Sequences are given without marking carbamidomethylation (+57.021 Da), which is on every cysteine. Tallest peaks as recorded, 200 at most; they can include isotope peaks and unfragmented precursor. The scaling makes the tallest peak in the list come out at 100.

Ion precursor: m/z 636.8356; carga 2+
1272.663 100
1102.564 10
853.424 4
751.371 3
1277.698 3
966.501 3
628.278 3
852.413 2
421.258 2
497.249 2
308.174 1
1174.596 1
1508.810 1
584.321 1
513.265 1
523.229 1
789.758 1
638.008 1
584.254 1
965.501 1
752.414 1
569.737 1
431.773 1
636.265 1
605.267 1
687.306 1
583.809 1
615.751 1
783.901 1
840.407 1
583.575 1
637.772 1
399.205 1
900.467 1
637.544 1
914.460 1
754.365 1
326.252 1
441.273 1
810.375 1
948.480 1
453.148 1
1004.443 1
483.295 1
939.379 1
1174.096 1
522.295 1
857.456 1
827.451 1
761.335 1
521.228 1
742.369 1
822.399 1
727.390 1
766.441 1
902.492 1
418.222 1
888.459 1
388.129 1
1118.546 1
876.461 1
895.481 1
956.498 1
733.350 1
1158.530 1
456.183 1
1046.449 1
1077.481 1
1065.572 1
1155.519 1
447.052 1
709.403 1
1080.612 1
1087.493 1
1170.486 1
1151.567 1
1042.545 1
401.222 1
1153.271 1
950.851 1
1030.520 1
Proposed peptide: VAHLTFWGWR, 90%
Mods: none
Elemental formula: C63H85N17O12
Mass error: +0.2 ppm
Backbone bonds with an ion: 5 of 9
Species: Mus musculus
Ion assignments:
418.222: y3
751.371: y5
852.413: y6
965.501: y7
1102.564: y8
308.174: b3
421.258: b4
948.480: y7-NH3
1272.663: parent

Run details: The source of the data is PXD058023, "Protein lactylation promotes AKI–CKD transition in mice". Sample organism: Mus musculus. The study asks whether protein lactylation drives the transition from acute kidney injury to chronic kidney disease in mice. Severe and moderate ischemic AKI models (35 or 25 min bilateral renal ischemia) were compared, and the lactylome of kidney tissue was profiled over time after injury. Sample conditions: material: kidney. Digestion of the proteins employed trypsin. Instrument of acquisition: timsTOF Pro. Charge deconvolution was applied to those fragments whose charge was readable.